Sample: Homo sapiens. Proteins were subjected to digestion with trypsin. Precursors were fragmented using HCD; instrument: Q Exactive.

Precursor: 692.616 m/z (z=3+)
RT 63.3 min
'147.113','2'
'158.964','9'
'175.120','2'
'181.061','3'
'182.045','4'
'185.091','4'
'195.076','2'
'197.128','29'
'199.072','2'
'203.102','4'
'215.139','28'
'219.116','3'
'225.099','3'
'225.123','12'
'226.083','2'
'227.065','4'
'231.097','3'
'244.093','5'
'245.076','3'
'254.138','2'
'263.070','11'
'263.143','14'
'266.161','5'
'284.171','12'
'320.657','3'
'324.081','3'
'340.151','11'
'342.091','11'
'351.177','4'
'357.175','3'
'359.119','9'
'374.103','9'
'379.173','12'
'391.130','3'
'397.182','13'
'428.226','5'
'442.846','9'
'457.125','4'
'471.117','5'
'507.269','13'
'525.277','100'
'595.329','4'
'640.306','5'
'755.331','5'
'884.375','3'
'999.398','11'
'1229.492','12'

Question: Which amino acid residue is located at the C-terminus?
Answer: Lysine [K].

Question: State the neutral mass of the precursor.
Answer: Using (m/z − 1.00728) × 3, the mass is 2074.826 Da.

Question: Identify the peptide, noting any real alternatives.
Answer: {"ELDQDM(+15.99)VTEDEDDPGSHK": "99%"}

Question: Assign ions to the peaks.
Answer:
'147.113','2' y1
'158.964','9' unknown
'175.120','2' unknown
'181.061','3' unknown
'182.045','4' unknown
'185.091','4' unknown
'195.076','2' unknown
'197.128','29' unknown
'199.072','2' unknown
'203.102','4' internal TE-CO
'215.139','28' a2
'219.116','3' unknown
'225.099','3' internal SH
'225.123','12' b2-H2O
'226.083','2' unknown
'227.065','4' internal ED-H2O
'231.097','3' internal TE
'244.093','5' internal DQ
'245.076','3' internal ED
'254.138','2' y5-H2O 2+
'263.070','11' internal DM(+15.99)
'263.143','14' y5 2+
'266.161','5' y2-H2O
'284.171','12' y2
'320.657','3' y6 2+
'324.081','3' unknown
'340.151','11' b3-H2O
'342.091','11' unknown
'351.177','4' unknown
'357.175','3' internal LDQ
'359.119','9' internal DQD
'374.103','9' unknown
'379.173','12' internal PGSH
'391.130','3' internal QDM(+15.99)
'397.182','13' unknown
'428.226','5' y4
'442.846','9' unknown
'457.125','4' unknown
'471.117','5' unknown
'507.269','13' y5-H2O
'525.277','100' y5
'595.329','4' unknown
'640.306','5' y6
'755.331','5' y7
'884.375','3' y8
'999.398','11' y9
'1229.492','12' y11